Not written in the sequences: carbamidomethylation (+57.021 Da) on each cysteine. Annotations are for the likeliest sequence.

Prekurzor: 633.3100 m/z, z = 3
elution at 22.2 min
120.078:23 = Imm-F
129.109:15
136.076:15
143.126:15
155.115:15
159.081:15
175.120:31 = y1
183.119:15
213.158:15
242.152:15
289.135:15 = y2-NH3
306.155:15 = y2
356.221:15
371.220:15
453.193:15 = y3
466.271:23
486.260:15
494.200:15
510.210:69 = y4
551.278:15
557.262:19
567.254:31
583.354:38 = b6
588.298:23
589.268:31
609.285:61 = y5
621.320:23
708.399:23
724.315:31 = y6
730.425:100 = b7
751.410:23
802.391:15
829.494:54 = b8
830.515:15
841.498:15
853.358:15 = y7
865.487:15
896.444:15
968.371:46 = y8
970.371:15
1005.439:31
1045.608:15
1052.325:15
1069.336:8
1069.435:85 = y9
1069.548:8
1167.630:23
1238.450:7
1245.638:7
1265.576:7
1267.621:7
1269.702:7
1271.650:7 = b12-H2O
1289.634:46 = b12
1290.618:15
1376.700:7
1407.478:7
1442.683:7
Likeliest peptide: KGVAINFVTDEDVGM[Oxidation]MR
Conf.: moderate
Competing matches: KGVAINFVTDEDVGMM[Oxidation]R, very low
Localization is not certain.
Precursor neutral mass: 1896.908 Da

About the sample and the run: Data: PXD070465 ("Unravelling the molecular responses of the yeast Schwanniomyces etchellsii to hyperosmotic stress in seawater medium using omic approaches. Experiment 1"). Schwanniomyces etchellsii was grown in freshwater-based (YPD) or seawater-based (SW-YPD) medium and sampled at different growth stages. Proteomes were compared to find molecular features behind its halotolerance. Sample details: organism: Schwanniomyces etchellsii; strain: CECT 11406; material: yeast cells. Digested with trypsin. Mass spectrometer used: TripleTOF 6600+.